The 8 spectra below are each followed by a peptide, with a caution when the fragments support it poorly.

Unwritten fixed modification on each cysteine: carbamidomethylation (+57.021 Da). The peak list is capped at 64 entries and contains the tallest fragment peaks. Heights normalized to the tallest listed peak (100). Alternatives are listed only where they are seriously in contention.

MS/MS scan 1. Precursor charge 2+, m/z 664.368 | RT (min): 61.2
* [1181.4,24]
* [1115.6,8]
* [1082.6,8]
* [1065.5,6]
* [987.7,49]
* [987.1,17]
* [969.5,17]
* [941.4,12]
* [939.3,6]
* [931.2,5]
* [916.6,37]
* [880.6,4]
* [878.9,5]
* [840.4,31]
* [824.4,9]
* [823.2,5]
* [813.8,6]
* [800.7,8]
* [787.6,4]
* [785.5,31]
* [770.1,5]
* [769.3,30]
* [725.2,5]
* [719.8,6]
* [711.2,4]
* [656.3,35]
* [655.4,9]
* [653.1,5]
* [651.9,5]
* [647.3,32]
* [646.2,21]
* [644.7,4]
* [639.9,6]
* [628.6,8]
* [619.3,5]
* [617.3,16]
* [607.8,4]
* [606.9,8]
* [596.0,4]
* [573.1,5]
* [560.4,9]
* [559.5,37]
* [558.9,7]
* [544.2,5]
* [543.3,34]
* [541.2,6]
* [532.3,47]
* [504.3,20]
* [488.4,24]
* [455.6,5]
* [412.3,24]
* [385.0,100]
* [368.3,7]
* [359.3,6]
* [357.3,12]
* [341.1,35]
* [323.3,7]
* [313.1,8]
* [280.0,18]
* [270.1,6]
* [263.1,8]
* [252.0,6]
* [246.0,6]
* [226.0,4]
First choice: DPGAAMILAELVK
Confidence: firm, 99%
Annotation:
* [1181.4,24] "unassigned"
* [1115.6,8] "y11"
* [1082.6,8] "b11"
* [1065.5,6] "unassigned"
* [987.7,49] "y9"
* [987.1,17] "unassigned"
* [969.5,17] "b10"
* [941.4,12] "a10"
* [939.3,6] "unassigned"
* [931.2,5] "unassigned"
* [916.6,37] "y8"
* [880.6,4] "unassigned"
* [878.9,5] "unassigned"
* [840.4,31] "b9"
* [824.4,9] "unassigned"
* [823.2,5] "unassigned"
* [813.8,6] "unassigned"
* [800.7,8] "unassigned"
* [787.6,4] "unassigned"
* [785.5,31] "y7"
* [770.1,5] "unassigned"
* [769.3,30] "b8"
* [725.2,5] "unassigned"
* [719.8,6] "unassigned"
* [711.2,4] "unassigned"
* [656.3,35] "b7"
* [655.4,9] "precursor-H2O^2+"
* [653.1,5] "unassigned"
* [651.9,5] "unassigned"
* [647.3,32] "unassigned"
* [646.2,21] "unassigned"
* [644.7,4] "unassigned"
* [639.9,6] "unassigned"
* [628.6,8] "unassigned"
* [619.3,5] "unassigned"
* [617.3,16] "unassigned"
* [607.8,4] "unassigned"
* [606.9,8] "y12^2+"
* [596.0,4] "unassigned"
* [573.1,5] "unassigned"
* [560.4,9] "y5 13C"
* [559.5,37] "y5"
* [558.9,7] "unassigned"
* [544.2,5] "b6 13C"
* [543.3,34] "b6"
* [541.2,6] "unassigned"
* [532.3,47] "unassigned"
* [504.3,20] "unassigned"
* [488.4,24] "y4"
* [455.6,5] "unassigned"
* [412.3,24] "b5"
* [385.0,100] "unassigned"
* [368.3,7] "unassigned"
* [359.3,6] "y3"
* [357.3,12] "unassigned"
* [341.1,35] "b4"
* [323.3,7] "unassigned"
* [313.1,8] "a4"
* [280.0,18] "unassigned"
* [270.1,6] "b3"
* [263.1,8] "unassigned"
* [252.0,6] "b3-H2O"
* [246.0,6] "unassigned"
* [226.0,4] "unassigned"

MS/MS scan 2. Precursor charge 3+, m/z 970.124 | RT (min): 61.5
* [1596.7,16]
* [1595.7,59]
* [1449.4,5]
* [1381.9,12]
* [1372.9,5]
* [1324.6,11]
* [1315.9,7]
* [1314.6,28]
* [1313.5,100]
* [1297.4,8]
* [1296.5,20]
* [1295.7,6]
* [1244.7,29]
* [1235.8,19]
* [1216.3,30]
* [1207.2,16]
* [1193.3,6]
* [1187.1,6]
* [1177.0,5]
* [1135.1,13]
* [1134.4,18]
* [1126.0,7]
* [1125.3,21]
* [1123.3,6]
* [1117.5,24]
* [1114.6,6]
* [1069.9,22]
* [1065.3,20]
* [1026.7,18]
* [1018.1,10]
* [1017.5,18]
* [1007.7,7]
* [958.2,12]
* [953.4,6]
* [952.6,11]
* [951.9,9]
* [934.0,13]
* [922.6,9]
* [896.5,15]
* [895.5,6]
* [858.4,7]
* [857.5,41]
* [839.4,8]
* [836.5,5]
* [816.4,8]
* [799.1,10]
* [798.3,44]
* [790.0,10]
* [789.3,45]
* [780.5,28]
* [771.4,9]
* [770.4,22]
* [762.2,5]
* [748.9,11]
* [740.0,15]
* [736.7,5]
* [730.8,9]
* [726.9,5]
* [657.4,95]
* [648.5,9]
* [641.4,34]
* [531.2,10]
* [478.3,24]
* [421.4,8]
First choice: SSYDDLVDGLKDTSVPVFLSEYGCNK
Confidence: firm, 99%
Annotation:
* [1596.7,16] "b15 13C"
* [1595.7,59] "b15"
* [1449.4,5] "unassigned"
* [1381.9,12] "b25^2+"
* [1372.9,5] "b25-H2O^2+"
* [1324.6,11] "b24^2+"
* [1315.9,7] "unassigned"
* [1314.6,28] "y11 13C"
* [1313.5,100] "y11"
* [1297.4,8] "unassigned"
* [1296.5,20] "unassigned"
* [1295.7,6] "y11-H2O"
* [1244.7,29] "b23^2+"
* [1235.8,19] "b23-H2O^2+"
* [1216.3,30] "b22^2+"
* [1207.2,16] "b22-H2O^2+"
* [1193.3,6] "unassigned"
* [1187.1,6] "unassigned"
* [1177.0,5] "unassigned"
* [1135.1,13] "unassigned"
* [1134.4,18] "unassigned"
* [1126.0,7] "unassigned"
* [1125.3,21] "unassigned"
* [1123.3,6] "unassigned"
* [1117.5,24] "y9"
* [1114.6,6] "y20^2+"
* [1069.9,22] "b20^2+"
* [1065.3,20] "y19^2+"
* [1026.7,18] "b19^2+"
* [1018.1,10] "unassigned"
* [1017.5,18] "b19-H2O^2+"
* [1007.7,7] "y18^2+"
* [958.2,12] "unassigned"
* [953.4,6] "unassigned"
* [952.6,11] "b9 or y8-H2O"
* [951.9,9] "unassigned"
* [934.0,13] "unassigned"
* [922.6,9] "y16^2+"
* [896.5,15] "b17^2+"
* [895.5,6] "b8"
* [858.4,7] "unassigned"
* [857.5,41] "y7"
* [839.4,8] "y7-H2O"
* [836.5,5] "unassigned"
* [816.4,8] "unassigned"
* [799.1,10] "unassigned"
* [798.3,44] "b15^2+"
* [790.0,10] "unassigned"
* [789.3,45] "b15-H2O^2+"
* [780.5,28] "b7"
* [771.4,9] "y6 13C"
* [770.4,22] "y6"
* [762.2,5] "b7-H2O"
* [748.9,11] "b14^2+"
* [740.0,15] "b14-H2O^2+"
* [736.7,5] "unassigned"
* [730.8,9] "unassigned"
* [726.9,5] "unassigned"
* [657.4,95] "y11^2+"
* [648.5,9] "unassigned"
* [641.4,34] "y5"
* [531.2,10] "unassigned"
* [478.3,24] "y4"
* [421.4,8] "y3"

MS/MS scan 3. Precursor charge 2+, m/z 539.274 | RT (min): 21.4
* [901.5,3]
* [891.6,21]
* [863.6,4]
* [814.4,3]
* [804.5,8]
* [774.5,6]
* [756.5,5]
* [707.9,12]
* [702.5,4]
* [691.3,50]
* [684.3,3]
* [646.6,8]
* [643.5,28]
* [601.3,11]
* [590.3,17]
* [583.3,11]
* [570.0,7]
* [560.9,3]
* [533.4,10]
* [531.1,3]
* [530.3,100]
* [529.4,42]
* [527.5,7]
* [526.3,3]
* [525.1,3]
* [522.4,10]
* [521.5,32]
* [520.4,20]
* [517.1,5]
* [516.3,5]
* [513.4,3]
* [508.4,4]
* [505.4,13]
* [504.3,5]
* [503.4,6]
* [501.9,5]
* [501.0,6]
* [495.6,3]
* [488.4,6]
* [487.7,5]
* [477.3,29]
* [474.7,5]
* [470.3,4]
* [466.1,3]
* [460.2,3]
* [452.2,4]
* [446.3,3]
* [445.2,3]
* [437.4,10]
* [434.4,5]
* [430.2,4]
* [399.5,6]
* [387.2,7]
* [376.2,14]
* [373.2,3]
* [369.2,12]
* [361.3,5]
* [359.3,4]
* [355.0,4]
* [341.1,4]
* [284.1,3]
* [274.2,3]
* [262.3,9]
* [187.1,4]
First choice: GESITITNDK
Confidence: firm, 99%
Annotation:
* [901.5,3] "unassigned"
* [891.6,21] "y8"
* [863.6,4] "unassigned"
* [814.4,3] "unassigned"
* [804.5,8] "y7"
* [774.5,6] "unassigned"
* [756.5,5] "unassigned"
* [707.9,12] "unassigned"
* [702.5,4] "b7"
* [691.3,50] "y6"
* [684.3,3] "b7-H2O"
* [646.6,8] "unassigned"
* [643.5,28] "unassigned"
* [601.3,11] "b6"
* [590.3,17] "y5"
* [583.3,11] "unassigned"
* [570.0,7] "unassigned"
* [560.9,3] "unassigned"
* [533.4,10] "unassigned"
* [531.1,3] "unassigned"
* [530.3,100] "precursor-H2O^2+"
* [529.4,42] "unassigned"
* [527.5,7] "unassigned"
* [526.3,3] "unassigned"
* [525.1,3] "unassigned"
* [522.4,10] "unassigned"
* [521.5,32] "unassigned"
* [520.4,20] "unassigned"
* [517.1,5] "unassigned"
* [516.3,5] "unassigned"
* [513.4,3] "unassigned"
* [508.4,4] "unassigned"
* [505.4,13] "unassigned"
* [504.3,5] "unassigned"
* [503.4,6] "unassigned"
* [501.9,5] "unassigned"
* [501.0,6] "unassigned"
* [495.6,3] "unassigned"
* [488.4,6] "b5"
* [487.7,5] "unassigned"
* [477.3,29] "y4"
* [474.7,5] "unassigned"
* [470.3,4] "b5-H2O"
* [466.1,3] "unassigned"
* [460.2,3] "unassigned"
* [452.2,4] "unassigned"
* [446.3,3] "unassigned"
* [445.2,3] "unassigned"
* [437.4,10] "y8-H2O^2+"
* [434.4,5] "unassigned"
* [430.2,4] "unassigned"
* [399.5,6] "unassigned"
* [387.2,7] "b4"
* [376.2,14] "y3"
* [373.2,3] "unassigned"
* [369.2,12] "b4-H2O"
* [361.3,5] "unassigned"
* [359.3,4] "unassigned"
* [355.0,4] "unassigned"
* [341.1,4] "unassigned"
* [284.1,3] "unassigned"
* [274.2,3] "b3"
* [262.3,9] "y2"
* [187.1,4] "b2"

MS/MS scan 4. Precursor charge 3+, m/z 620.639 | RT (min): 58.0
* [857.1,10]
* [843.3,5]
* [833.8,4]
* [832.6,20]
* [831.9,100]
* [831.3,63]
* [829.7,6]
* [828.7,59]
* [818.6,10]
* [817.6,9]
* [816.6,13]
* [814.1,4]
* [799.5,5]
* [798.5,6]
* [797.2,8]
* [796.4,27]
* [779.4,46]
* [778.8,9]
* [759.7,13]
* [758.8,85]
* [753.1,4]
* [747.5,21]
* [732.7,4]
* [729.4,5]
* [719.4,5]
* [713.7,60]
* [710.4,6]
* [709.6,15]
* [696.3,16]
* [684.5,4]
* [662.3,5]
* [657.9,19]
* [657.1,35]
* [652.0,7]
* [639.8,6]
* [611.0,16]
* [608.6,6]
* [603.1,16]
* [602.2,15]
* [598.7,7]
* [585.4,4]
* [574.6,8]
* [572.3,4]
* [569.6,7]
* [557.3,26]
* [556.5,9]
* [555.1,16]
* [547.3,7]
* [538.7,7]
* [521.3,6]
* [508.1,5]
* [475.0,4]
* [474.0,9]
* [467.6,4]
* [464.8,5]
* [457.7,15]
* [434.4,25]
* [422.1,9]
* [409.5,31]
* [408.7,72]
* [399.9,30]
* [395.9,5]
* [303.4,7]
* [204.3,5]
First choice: M[+15.9949]LASNYFAQAEALMVGK
Confidence: good, 90%
Annotation:
* [857.1,10] "y16^2+"
* [843.3,5] "b7"
* [833.8,4] "unassigned"
* [832.6,20] "unassigned"
* [831.9,100] "unassigned"
* [831.3,63] "unassigned"
* [829.7,6] "unassigned"
* [828.7,59] "b15^2+"
* [818.6,10] "y8"
* [817.6,9] "unassigned"
* [816.6,13] "unassigned"
* [814.1,4] "unassigned"
* [799.5,5] "unassigned"
* [798.5,6] "unassigned"
* [797.2,8] "unassigned"
* [796.4,27] "unassigned"
* [779.4,46] "b14^2+"
* [778.8,9] "unassigned"
* [759.7,13] "unassigned"
* [758.8,85] "unassigned"
* [753.1,4] "unassigned"
* [747.5,21] "y7"
* [732.7,4] "unassigned"
* [729.4,5] "y7-H2O"
* [719.4,5] "unassigned"
* [713.7,60] "b13^2+"
* [710.4,6] "unassigned"
* [709.6,15] "unassigned"
* [696.3,16] "b6"
* [684.5,4] "unassigned"
* [662.3,5] "unassigned"
* [657.9,19] "unassigned"
* [657.1,35] "b12^2+"
* [652.0,7] "unassigned"
* [639.8,6] "unassigned"
* [611.0,16] "unassigned"
* [608.6,6] "unassigned"
* [603.1,16] "unassigned"
* [602.2,15] "unassigned"
* [598.7,7] "unassigned"
* [585.4,4] "unassigned"
* [574.6,8] "unassigned"
* [572.3,4] "unassigned"
* [569.6,7] "unassigned"
* [557.3,26] "b10^2+"
* [556.5,9] "unassigned"
* [555.1,16] "unassigned"
* [547.3,7] "y5"
* [538.7,7] "unassigned"
* [521.3,6] "unassigned"
* [508.1,5] "unassigned"
* [475.0,4] "unassigned"
* [474.0,9] "y9^2+"
* [467.6,4] "unassigned"
* [464.8,5] "unassigned"
* [457.7,15] "b8^2+"
* [434.4,25] "y4"
* [422.1,9] "unassigned"
* [409.5,31] "unassigned"
* [408.7,72] "unassigned"
* [399.9,30] "unassigned"
* [395.9,5] "unassigned"
* [303.4,7] "y3"
* [204.3,5] "y2"

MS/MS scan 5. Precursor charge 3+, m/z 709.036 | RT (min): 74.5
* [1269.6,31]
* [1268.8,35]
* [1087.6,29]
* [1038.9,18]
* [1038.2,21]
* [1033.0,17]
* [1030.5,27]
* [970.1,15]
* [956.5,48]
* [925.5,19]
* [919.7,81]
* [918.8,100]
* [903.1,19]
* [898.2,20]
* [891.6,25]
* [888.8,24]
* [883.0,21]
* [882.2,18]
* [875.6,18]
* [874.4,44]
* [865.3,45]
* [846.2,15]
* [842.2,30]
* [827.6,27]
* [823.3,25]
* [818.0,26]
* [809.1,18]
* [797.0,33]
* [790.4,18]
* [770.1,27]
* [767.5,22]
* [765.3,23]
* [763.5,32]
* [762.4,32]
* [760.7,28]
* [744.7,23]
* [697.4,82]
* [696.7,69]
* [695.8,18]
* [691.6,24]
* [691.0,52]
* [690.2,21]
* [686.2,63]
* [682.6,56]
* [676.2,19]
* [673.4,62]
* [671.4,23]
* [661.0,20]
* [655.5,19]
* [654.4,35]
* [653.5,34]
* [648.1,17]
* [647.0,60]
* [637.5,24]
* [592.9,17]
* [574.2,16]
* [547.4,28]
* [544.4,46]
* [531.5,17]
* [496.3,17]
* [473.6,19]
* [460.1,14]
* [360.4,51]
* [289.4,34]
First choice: DATFDYVIIGGGTAGLTLANR
Confidence: firm, 99%
Annotation:
* [1269.6,31] "unassigned"
* [1268.8,35] "unassigned"
* [1087.6,29] "y12"
* [1038.9,18] "unassigned"
* [1038.2,21] "unassigned"
* [1033.0,17] "unassigned"
* [1030.5,27] "y11"
* [970.1,15] "y19^2+"
* [956.5,48] "unassigned"
* [925.5,19] "b8"
* [919.7,81] "unassigned"
* [918.8,100] "unassigned"
* [903.1,19] "unassigned"
* [898.2,20] "unassigned"
* [891.6,25] "unassigned"
* [888.8,24] "unassigned"
* [883.0,21] "unassigned"
* [882.2,18] "unassigned"
* [875.6,18] "unassigned"
* [874.4,44] "unassigned"
* [865.3,45] "unassigned"
* [846.2,15] "y17^2+"
* [842.2,30] "unassigned"
* [827.6,27] "unassigned"
* [823.3,25] "unassigned"
* [818.0,26] "unassigned"
* [809.1,18] "unassigned"
* [797.0,33] "unassigned"
* [790.4,18] "unassigned"
* [770.1,27] "unassigned"
* [767.5,22] "b16-H2O^2+"
* [765.3,23] "unassigned"
* [763.5,32] "unassigned"
* [762.4,32] "unassigned"
* [760.7,28] "unassigned"
* [744.7,23] "y7"
* [697.4,82] "unassigned"
* [696.7,69] "unassigned"
* [695.8,18] "unassigned"
* [691.6,24] "b14^2+"
* [691.0,52] "unassigned"
* [690.2,21] "unassigned"
* [686.2,63] "unassigned"
* [682.6,56] "b14-H2O^2+"
* [676.2,19] "unassigned"
* [673.4,62] "unassigned"
* [671.4,23] "unassigned"
* [661.0,20] "unassigned"
* [655.5,19] "unassigned"
* [654.4,35] "unassigned"
* [653.5,34] "unassigned"
* [648.1,17] "unassigned"
* [647.0,60] "b13-H2O^2+"
* [637.5,24] "unassigned"
* [592.9,17] "unassigned"
* [574.2,16] "unassigned"
* [547.4,28] "unassigned"
* [544.4,46] "y12^2+"
* [531.5,17] "unassigned"
* [496.3,17] "unassigned"
* [473.6,19] "y4"
* [460.1,14] "unassigned"
* [360.4,51] "y3"
* [289.4,34] "y2"

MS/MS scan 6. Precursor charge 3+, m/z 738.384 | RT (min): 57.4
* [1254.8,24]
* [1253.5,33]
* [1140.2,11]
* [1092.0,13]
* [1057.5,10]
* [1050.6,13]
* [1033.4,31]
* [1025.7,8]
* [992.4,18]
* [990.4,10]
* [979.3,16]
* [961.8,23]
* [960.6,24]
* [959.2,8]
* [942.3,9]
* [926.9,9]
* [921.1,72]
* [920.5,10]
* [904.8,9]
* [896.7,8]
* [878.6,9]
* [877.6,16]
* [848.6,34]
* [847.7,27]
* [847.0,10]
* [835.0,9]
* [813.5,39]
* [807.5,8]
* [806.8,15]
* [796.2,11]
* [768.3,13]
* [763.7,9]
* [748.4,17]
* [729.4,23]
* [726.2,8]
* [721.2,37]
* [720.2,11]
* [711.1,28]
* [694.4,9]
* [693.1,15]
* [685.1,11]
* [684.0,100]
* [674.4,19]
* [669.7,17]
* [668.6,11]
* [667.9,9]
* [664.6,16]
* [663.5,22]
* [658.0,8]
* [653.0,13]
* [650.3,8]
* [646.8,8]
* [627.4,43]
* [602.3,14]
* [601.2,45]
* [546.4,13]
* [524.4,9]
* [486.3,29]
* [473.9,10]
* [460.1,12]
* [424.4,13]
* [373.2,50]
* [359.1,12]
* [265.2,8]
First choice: GAGAESVQIDEPVLVFDLPEK
Confidence: good, 90%
Annotation:
* [1254.8,24] "unassigned"
* [1253.5,33] "b13"
* [1140.2,11] "unassigned"
* [1092.0,13] "unassigned"
* [1057.5,10] "b11"
* [1050.6,13] "unassigned"
* [1033.4,31] "unassigned"
* [1025.7,8] "unassigned"
* [992.4,18] "unassigned"
* [990.4,10] "unassigned"
* [979.3,16] "y17^2+"
* [961.8,23] "unassigned"
* [960.6,24] "y8"
* [959.2,8] "unassigned"
* [942.3,9] "unassigned"
* [926.9,9] "unassigned"
* [921.1,72] "b18^2+"
* [920.5,10] "unassigned"
* [904.8,9] "unassigned"
* [896.7,8] "unassigned"
* [878.6,9] "unassigned"
* [877.6,16] "unassigned"
* [848.6,34] "unassigned"
* [847.7,27] "unassigned"
* [847.0,10] "unassigned"
* [835.0,9] "unassigned"
* [813.5,39] "b9"
* [807.5,8] "unassigned"
* [806.8,15] "b16^2+"
* [796.2,11] "unassigned"
* [768.3,13] "unassigned"
* [763.7,9] "unassigned"
* [748.4,17] "y6"
* [729.4,23] "unassigned"
* [726.2,8] "unassigned"
* [721.2,37] "unassigned"
* [720.2,11] "unassigned"
* [711.1,28] "unassigned"
* [694.4,9] "unassigned"
* [693.1,15] "unassigned"
* [685.1,11] "unassigned"
* [684.0,100] "b14^2+"
* [674.4,19] "unassigned"
* [669.7,17] "unassigned"
* [668.6,11] "unassigned"
* [667.9,9] "unassigned"
* [664.6,16] "unassigned"
* [663.5,22] "unassigned"
* [658.0,8] "unassigned"
* [653.0,13] "unassigned"
* [650.3,8] "unassigned"
* [646.8,8] "unassigned"
* [627.4,43] "b13^2+"
* [602.3,14] "y5 13C"
* [601.2,45] "y5"
* [546.4,13] "unassigned"
* [524.4,9] "unassigned"
* [486.3,29] "y4"
* [473.9,10] "unassigned"
* [460.1,12] "unassigned"
* [424.4,13] "y7^2+"
* [373.2,50] "y3"
* [359.1,12] "unassigned"
* [265.2,8] "unassigned"

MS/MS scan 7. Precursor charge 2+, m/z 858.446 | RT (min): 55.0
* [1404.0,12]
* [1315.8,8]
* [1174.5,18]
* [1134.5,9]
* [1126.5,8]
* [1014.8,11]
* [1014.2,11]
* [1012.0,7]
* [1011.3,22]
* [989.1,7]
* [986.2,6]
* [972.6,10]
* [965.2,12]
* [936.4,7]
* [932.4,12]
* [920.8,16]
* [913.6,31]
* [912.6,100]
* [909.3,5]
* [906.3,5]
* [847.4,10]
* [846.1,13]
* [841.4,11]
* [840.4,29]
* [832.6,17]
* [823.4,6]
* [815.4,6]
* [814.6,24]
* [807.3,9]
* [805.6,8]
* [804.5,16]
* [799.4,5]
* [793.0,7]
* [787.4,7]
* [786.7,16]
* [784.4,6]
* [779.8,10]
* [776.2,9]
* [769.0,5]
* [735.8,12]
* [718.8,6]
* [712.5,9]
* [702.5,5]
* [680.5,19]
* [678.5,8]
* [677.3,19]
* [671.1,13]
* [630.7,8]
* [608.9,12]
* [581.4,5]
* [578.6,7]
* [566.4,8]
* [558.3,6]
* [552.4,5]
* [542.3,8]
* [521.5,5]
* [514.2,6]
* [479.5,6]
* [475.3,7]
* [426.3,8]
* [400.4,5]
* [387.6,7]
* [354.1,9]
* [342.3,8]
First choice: LDSLIYVPLPDEEGR
Confidence: good, 90%
Annotation:
* [1404.0,12] "unassigned"
* [1315.8,8] "unassigned"
* [1174.5,18] "y10"
* [1134.5,9] "unassigned"
* [1126.5,8] "unassigned"
* [1014.8,11] "b9"
* [1014.2,11] "unassigned"
* [1012.0,7] "unassigned"
* [1011.3,22] "y9"
* [989.1,7] "unassigned"
* [986.2,6] "unassigned"
* [972.6,10] "unassigned"
* [965.2,12] "unassigned"
* [936.4,7] "unassigned"
* [932.4,12] "unassigned"
* [920.8,16] "unassigned"
* [913.6,31] "y8 13C"
* [912.6,100] "y8"
* [909.3,5] "unassigned"
* [906.3,5] "unassigned"
* [847.4,10] "unassigned"
* [846.1,13] "unassigned"
* [841.4,11] "unassigned"
* [840.4,29] "unassigned"
* [832.6,17] "unassigned"
* [823.4,6] "unassigned"
* [815.4,6] "unassigned"
* [814.6,24] "unassigned"
* [807.3,9] "unassigned"
* [805.6,8] "b7 13C"
* [804.5,16] "b7"
* [799.4,5] "unassigned"
* [793.0,7] "unassigned"
* [787.4,7] "unassigned"
* [786.7,16] "unassigned"
* [784.4,6] "unassigned"
* [779.8,10] "unassigned"
* [776.2,9] "unassigned"
* [769.0,5] "unassigned"
* [735.8,12] "unassigned"
* [718.8,6] "unassigned"
* [712.5,9] "unassigned"
* [702.5,5] "y6"
* [680.5,19] "unassigned"
* [678.5,8] "unassigned"
* [677.3,19] "a6"
* [671.1,13] "unassigned"
* [630.7,8] "unassigned"
* [608.9,12] "unassigned"
* [581.4,5] "unassigned"
* [578.6,7] "unassigned"
* [566.4,8] "unassigned"
* [558.3,6] "unassigned"
* [552.4,5] "unassigned"
* [542.3,8] "b5"
* [521.5,5] "unassigned"
* [514.2,6] "a5"
* [479.5,6] "unassigned"
* [475.3,7] "unassigned"
* [426.3,8] "unassigned"
* [400.4,5] "unassigned"
* [387.6,7] "unassigned"
* [354.1,9] "unassigned"
* [342.3,8] "unassigned"

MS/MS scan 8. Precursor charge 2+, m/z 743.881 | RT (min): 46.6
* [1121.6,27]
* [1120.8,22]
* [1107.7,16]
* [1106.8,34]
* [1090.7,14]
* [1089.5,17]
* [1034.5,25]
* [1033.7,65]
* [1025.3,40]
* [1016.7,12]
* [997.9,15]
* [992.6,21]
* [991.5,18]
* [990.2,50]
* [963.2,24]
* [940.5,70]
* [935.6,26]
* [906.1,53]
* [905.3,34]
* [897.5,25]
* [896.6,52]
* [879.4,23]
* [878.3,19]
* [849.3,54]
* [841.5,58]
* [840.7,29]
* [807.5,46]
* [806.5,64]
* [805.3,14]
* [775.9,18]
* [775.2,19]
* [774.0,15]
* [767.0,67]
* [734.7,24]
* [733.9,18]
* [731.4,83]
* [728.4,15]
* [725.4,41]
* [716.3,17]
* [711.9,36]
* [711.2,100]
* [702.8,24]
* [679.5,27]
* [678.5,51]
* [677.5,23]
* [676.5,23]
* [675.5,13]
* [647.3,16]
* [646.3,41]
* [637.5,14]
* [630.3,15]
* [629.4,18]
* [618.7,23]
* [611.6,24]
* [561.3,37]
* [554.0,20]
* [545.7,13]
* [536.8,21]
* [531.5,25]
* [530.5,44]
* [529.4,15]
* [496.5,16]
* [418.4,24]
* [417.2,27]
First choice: TFANLVSSSLYER
Confidence: tentative, 45%
Runners-up: none of these, tentative, 55%
Annotation:
* [1121.6,27] "unassigned"
* [1120.8,22] "unassigned"
* [1107.7,16] "unassigned"
* [1106.8,34] "unassigned"
* [1090.7,14] "unassigned"
* [1089.5,17] "unassigned"
* [1034.5,25] "unassigned"
* [1033.7,65] "unassigned"
* [1025.3,40] "unassigned"
* [1016.7,12] "unassigned"
* [997.9,15] "unassigned"
* [992.6,21] "unassigned"
* [991.5,18] "unassigned"
* [990.2,50] "unassigned"
* [963.2,24] "unassigned"
* [940.5,70] "y8"
* [935.6,26] "unassigned"
* [906.1,53] "unassigned"
* [905.3,34] "unassigned"
* [897.5,25] "unassigned"
* [896.6,52] "unassigned"
* [879.4,23] "unassigned"
* [878.3,19] "unassigned"
* [849.3,54] "unassigned"
* [841.5,58] "y7"
* [840.7,29] "unassigned"
* [807.5,46] "unassigned"
* [806.5,64] "unassigned"
* [805.3,14] "unassigned"
* [775.9,18] "unassigned"
* [775.2,19] "unassigned"
* [774.0,15] "unassigned"
* [767.0,67] "unassigned"
* [734.7,24] "unassigned"
* [733.9,18] "unassigned"
* [731.4,83] "unassigned"
* [728.4,15] "unassigned"
* [725.4,41] "unassigned"
* [716.3,17] "b7-NH3"
* [711.9,36] "unassigned"
* [711.2,100] "unassigned"
* [702.8,24] "unassigned"
* [679.5,27] "unassigned"
* [678.5,51] "unassigned"
* [677.5,23] "unassigned"
* [676.5,23] "unassigned"
* [675.5,13] "unassigned"
* [647.3,16] "b6 13C"
* [646.3,41] "b6"
* [637.5,14] "unassigned"
* [630.3,15] "unassigned"
* [629.4,18] "b6-NH3"
* [618.7,23] "unassigned"
* [611.6,24] "unassigned"
* [561.3,37] "unassigned"
* [554.0,20] "unassigned"
* [545.7,13] "unassigned"
* [536.8,21] "unassigned"
* [531.5,25] "unassigned"
* [530.5,44] "unassigned"
* [529.4,15] "b5-H2O"
* [496.5,16] "unassigned"
* [418.4,24] "unassigned"
* [417.2,27] "b4-NH3"

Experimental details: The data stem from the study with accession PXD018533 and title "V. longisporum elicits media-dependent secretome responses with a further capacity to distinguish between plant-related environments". The sample comes from Verticillium longisporum. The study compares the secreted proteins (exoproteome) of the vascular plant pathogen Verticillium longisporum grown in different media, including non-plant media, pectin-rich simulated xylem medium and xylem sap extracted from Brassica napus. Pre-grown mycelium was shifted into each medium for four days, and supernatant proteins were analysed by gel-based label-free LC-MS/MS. Supernatant proteins precipitated with TCA/acetone, separated by 12% SDS-PAGE, lanes cut into ten slices, in-gel trypsin digestion; C18 PepMap nano-LC with LTQ Velos Pro MS/MS; Proteome Discoverer Sequest/Mascot search, spectral counting. The peptides result from digestion with trypsin. Which instrument and fragmentation? LTQ Orbitrap Velos and CID. Fragment masses are of low resolution, good to about 0.5 m/z.